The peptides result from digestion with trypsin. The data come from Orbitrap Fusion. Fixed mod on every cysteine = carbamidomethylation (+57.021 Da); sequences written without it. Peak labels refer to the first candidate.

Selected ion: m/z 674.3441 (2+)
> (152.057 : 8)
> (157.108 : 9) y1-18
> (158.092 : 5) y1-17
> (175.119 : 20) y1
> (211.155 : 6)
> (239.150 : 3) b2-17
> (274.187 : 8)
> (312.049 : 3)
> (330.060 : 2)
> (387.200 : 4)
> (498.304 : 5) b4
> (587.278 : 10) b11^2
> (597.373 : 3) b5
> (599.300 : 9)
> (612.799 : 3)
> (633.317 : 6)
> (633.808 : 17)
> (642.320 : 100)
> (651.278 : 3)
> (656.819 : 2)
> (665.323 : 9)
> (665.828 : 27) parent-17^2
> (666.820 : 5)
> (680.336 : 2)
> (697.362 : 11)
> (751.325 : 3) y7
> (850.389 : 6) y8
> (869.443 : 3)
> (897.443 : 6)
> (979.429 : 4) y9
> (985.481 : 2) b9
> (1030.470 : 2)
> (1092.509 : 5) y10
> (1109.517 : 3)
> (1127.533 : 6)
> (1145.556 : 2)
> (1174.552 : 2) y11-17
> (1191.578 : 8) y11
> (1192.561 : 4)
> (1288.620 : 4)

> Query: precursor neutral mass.
Evaluating 2 × (m/z − 1.00728) gives 1346.674 Da.

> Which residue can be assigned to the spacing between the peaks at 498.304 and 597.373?
The gap is 99.069, which matches valine (V), residue mass 99.068.

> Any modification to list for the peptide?
No.

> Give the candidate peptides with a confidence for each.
{"RVIEVGCGNSTR": "99%"}